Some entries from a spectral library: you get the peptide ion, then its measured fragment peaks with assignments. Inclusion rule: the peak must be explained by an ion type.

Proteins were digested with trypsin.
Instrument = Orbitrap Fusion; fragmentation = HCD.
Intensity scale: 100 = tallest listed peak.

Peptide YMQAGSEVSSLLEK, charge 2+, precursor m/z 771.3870
129.067 <5> [internal AG]
129.103 <21> [y1-H2O]
130.087 <9> [y1-NH3]
136.077 <50> [immonium Y]
147.114 <22> [y1]
172.109 <7> [internal QA-CO]
173.131 <7> [internal SL-CO]
200.105 <17> [internal QA]
201.126 <7> [internal SL]
227.179 <6> [internal LL]
258.148 <17> [y2-H2O]
260.109 <21> [internal MQ]
267.119 <97> [a2]
276.159 <15> [y2]
295.114 <35> [b2]
389.244 <18> [y3]
423.175 <40> [b3]
494.209 <7> [b4]
502.329 <8> [y4]
589.365 <16> [y5]
615.329 <68> [y12-H2O++]
624.329 <8> [y12++]
676.395 <44> [y6]
762.386 <28> [parent-H2O++]
775.464 <35> [y7]
904.511 <21> [y8]
991.540 <29> [y9]
1048.562 <100> [y10]
1101.591 <11> [y11-H2O]
1119.604 <82> [y11]
1230.632 <34> [y12-NH3]
1247.662 <30> [y12]
Conf.: 99%

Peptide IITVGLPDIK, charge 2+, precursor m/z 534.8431
129.104 <16> [y1-H2O]
130.088 <5> [y1-NH3]
147.114 <14> [y1]
173.130 <21> [internal TV-CO]
183.115 <3> [internal TV-H2O]
197.131 <3> [internal IT-H2O]
199.183 <100> [a2]
201.126 <12> [internal TV]
213.089 <11> [internal PD]
215.142 <7> [internal IT]
227.178 <34> [b2]
229.121 <3> [internal DI]
258.148 <7> [internal TVG]
260.200 <26> [y2]
310.216 <11> [b3-H2O]
326.177 <6> [internal LPD]
328.229 <5> [b3]
357.218 <3> [y3-H2O]
371.232 <9> [y7++]
375.233 <4> [y3]
383.197 <5> [internal GLPD]
409.286 <3> [b4-H2O]
472.281 <60> [y4]
525.838 <3> [parent-H2O++]
585.363 <4> [y5]
642.389 <45> [y6]
741.460 <16> [y7]
842.507 <75> [y8]
955.600 <3> [y9]
Conf.: 99%